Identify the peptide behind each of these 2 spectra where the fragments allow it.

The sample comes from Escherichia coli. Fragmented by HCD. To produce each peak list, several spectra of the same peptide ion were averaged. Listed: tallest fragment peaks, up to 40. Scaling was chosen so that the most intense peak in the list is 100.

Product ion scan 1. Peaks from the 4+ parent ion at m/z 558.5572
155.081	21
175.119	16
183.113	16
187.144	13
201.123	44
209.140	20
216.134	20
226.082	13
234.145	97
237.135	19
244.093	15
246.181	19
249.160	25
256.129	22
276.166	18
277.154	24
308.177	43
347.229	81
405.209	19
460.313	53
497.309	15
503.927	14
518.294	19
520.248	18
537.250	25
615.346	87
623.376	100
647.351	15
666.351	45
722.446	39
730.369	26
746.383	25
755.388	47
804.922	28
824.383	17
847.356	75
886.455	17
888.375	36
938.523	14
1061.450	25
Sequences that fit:
- PGTIKPH(cam)TKFESEVYILSK (confidence 60%)
- PGTIKPHTK(cam)FESEVYILSK (confidence 20%)
- PGTIKPHTKFE(cam)SEVYILSK (confidence 15%)
Fragment ions (best match): b2 at 155.081, LS-H2O internal at 183.113, LS internal at 201.123, y2-H2O at 216.134, y2 at 234.145, b5^2 at 249.160, b3 at 256.129, KF internal at 276.166, YI internal at 277.154, y3 at 347.229, KFE internal at 405.209, y4 at 460.313, b5 at 497.309, b13^3 at 503.927, y5 at 623.376, b11^2 at 647.351, y6 at 722.446, b13-H2O^2 at 746.383, b13^2 at 755.388, b14^2 at 804.922, b15^2 at 886.455, y8 at 938.523

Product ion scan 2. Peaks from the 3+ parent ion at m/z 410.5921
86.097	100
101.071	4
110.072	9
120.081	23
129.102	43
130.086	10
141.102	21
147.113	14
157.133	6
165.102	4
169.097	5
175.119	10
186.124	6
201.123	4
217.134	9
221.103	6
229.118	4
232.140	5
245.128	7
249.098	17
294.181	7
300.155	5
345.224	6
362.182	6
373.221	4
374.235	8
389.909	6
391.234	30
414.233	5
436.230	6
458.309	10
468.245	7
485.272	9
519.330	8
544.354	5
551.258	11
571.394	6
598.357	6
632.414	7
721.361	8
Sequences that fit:
- (cam)-KIDAIIKPFK (confidence 55%)
- K(cam)IDAIIKPFK (confidence 40%)
Protein match: Nitrogen regulatory protein P-II 1 (glnB, P0A9Z1)
Species: Escherichia coli
Fragment ions (best match): Imm-L/I at 86.097, Imm-F at 120.081, y1-H2O at 129.102, y1-NH3 at 130.086, b2-H2O^2 at 141.102, y1 at 147.113, b1 at 186.124, ID-CO internal at 201.123, PF-CO internal at 217.134, ID internal at 229.118, PF internal at 245.128, y2 at 294.181, IDA internal at 300.155, y3-H2O at 373.221, y3 at 391.234, b3 at 414.233, b4-NH3 at 468.245, b4 at 485.272, y4 at 519.330, b5 at 598.357, y5 at 632.414